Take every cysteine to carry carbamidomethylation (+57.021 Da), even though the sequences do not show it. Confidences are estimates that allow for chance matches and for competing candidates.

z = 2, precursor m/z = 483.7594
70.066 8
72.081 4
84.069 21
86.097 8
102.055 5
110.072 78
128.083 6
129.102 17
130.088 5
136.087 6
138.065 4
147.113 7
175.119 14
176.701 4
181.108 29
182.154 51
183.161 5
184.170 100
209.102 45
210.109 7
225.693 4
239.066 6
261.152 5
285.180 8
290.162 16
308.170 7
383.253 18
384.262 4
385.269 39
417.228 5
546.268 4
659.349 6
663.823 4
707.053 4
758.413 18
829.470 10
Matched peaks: 72.081 (V immonium); 86.097 (L/I immonium); 102.055 (E immonium); 110.072 (H immonium); 175.119 (y1); 181.108 (a2); 209.102 (b2); 290.162 (b3-H2O); 308.170 (b3); 417.228 (y3); 546.268 (y4); 659.349 (y5); 758.413 (y6)
Proposed sequence: HAVLENQR
Probability: 99%
Not ruled out: -
Formula: C40H67N15O13 | Theoretical neutral mass: 965.5043 Da | Precursor mass error: -0.0 ppm | Backbone bonds with an ion: 5 of 7 | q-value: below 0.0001 | Source protein: Galactokinase (galK, Q97NZ6) | Protein positions: 277-284 | Measured neutral mass: 965.504 Da | Order taken from the database: H1-A2, N6-Q7

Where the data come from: The study covers Streptococcus pneumoniae TIGR4 and Streptococcus pneumoniae D39. The sample: strain: TIGR4; genotype: wild type; material: cell lysate; extract: size-exclusion fractions 4-5, >10 kDa, SDS-PAGE band. Proteolysis: trypsin. Instrument | Q Exactive HF.